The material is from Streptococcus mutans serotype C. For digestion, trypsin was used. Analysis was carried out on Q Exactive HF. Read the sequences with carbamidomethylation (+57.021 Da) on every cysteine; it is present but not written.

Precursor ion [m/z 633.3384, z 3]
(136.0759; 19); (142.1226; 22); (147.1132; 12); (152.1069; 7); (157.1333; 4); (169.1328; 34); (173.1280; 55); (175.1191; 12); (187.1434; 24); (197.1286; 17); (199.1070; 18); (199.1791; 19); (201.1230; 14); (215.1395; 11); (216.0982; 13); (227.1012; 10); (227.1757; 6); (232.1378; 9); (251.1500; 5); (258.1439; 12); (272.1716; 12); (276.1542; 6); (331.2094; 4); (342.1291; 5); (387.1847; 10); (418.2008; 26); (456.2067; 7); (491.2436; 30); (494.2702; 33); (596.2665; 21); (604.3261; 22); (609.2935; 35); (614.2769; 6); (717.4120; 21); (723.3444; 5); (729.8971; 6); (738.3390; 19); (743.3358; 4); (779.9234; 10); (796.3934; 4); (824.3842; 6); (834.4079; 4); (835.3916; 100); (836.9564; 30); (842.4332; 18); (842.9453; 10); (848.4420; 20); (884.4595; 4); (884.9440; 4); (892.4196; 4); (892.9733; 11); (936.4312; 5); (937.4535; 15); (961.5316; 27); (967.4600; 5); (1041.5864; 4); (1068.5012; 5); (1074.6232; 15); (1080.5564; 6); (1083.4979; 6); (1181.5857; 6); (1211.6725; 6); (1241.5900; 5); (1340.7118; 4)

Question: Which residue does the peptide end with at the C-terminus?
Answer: Lysine, K.

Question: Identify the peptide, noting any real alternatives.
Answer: LTNTQEHILMLLSQEK
Estimated confidence: 99%
Runners-up: none close

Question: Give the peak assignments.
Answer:
mz,ion
147.1132,y1+
187.1434,a2+
197.1286,b2-H2O+
215.1395,b2+
258.1439,y2-H2O+
276.1542,y2+
387.1847,y3-NH3+
491.2436,y4+
604.3261,y5+
717.4120,y6+
796.3934,a7+
824.3842,b7+
842.4332,y14++
848.4420,y7+
884.4595,y15-NH3++
892.9733,y15++
937.4535,b8+
961.5316,y8+
1074.6232,y9+
1181.5857,b10+
1211.6725,y10+
1340.7118,y11+
Likely also present: SLPVGSDGTFTPEDYVGR (3+, m/z 632.97): y1+ 175.1191, b2+ 201.1230, y2+ 232.1378, y3+ 331.2094, y4+ 494.2702, y5+ 609.2935, y6+ 738.3390, y7+ 835.3916, y8+ 936.4312, y9+ 1083.4979